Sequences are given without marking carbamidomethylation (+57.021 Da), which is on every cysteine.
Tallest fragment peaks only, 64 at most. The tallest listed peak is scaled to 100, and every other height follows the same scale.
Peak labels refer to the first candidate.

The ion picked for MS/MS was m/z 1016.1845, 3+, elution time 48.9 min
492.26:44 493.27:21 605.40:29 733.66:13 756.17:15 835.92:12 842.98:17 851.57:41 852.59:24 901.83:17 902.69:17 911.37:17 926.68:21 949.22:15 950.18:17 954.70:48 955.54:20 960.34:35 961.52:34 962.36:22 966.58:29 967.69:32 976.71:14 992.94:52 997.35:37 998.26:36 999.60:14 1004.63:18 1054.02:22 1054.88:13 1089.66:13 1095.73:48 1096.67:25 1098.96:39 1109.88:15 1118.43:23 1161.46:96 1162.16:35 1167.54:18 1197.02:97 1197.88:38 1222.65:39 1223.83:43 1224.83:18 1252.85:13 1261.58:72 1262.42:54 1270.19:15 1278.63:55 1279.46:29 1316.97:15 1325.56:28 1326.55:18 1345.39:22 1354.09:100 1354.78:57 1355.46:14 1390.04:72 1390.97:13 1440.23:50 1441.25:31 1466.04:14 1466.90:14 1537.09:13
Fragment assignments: [(492.26, "y4"), (605.40, "y5"), (851.57, "y7"), (966.58, "y8"), (1095.73, "y9"), (1223.83, "y10"), (1466.04, "y12"), (733.66, "y12++"), (1537.09, "y13"), (911.37, "y15++"), (997.35, "y17++"), (1054.02, "y18++"), (1161.46, "y20++"), (1197.02, "y21++"), (1261.58, "y22++"), (1325.56, "y23++"), (1354.09, "y24++"), (926.68, "y25+++"), (960.34, "y26+++"), (992.94, "y27+++"), (756.17, "b15++"), (976.71, "b19++"), (1098.96, "b21++"), (1278.63, "b24++"), (1355.46, "b26++"), (1089.66, "b21-H2O++"), (852.59, "y7 13C"), (1096.67, "y9 13C"), (1224.83, "y10 13C"), (1466.90, "y12 13C")]
Sequences that fit: {"APTAGQEASQIATHFALEKEDFVLPGYR": 0.99}
Elemental formula: C137H208N36O43 | Matched intensity: 54% | Bond coverage: 20 of 27 | Protein's organism: Bacillus subtilis | Precursor neutral mass: 3045.532 Da | Specificity: one end was not made by the enzyme

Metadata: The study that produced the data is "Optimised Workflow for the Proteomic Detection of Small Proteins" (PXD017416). The sample originates from Bacillus subtilis subsp. subtilis str. 168. Experimental condition: strain: 168 trp+; material: cells (intracellular proteins); extract: Arg-C digest; method: LTQ Orbitrap Elite, CID. The fragmentation method was CID. Expect fragment mass errors of up to 0.5 m/z.